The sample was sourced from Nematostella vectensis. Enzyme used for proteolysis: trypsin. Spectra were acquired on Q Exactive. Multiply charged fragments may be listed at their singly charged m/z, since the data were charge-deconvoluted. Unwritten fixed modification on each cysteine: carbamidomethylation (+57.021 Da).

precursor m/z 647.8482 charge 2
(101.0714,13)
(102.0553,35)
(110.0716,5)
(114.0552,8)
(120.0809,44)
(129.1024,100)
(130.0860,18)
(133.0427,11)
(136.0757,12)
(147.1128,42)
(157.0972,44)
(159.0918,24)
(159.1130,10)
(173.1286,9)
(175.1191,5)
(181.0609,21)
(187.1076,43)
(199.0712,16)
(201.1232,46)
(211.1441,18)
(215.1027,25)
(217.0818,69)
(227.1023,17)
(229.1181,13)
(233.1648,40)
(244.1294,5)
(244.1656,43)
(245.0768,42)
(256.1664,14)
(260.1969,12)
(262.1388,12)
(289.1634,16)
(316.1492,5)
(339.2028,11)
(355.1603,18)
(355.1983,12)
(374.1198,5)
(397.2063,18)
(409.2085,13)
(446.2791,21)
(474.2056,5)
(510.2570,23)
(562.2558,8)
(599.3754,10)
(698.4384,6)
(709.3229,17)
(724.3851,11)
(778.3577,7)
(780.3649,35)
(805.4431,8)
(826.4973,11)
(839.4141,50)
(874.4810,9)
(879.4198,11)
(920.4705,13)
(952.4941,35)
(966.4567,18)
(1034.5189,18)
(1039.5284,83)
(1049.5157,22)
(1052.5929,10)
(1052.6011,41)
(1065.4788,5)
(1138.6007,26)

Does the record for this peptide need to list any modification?
Yes, it is modified: acetylation on the N-terminus.

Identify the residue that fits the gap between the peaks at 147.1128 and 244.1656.
The peaks are 97.0528 apart, matching proline (P) with residue mass 97.0528.

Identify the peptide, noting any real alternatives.
[+42.0106]-AEPEQVLLEPK (0.99)

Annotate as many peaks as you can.
147.11 (y1), 244.17 (y2), 599.38 (y5), 698.44 (y6), 826.50 (y7), 1052.60 (y9), 114.06 (b1), 129.10 (y1-H2O), 130.09 (y1-NH3), 355.20 (y3-H2O), 215.10 (a2), 101.07 (Imm-Q), 102.06 (Imm-E)

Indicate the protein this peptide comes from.
Aminopeptidase N-like N-terminal domain-containing protein (NEMVEDRAFT_v1g207112, A7S5H6), residues 2 to 12.

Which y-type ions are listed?
y1, y2, y5, y6, y7 and y9.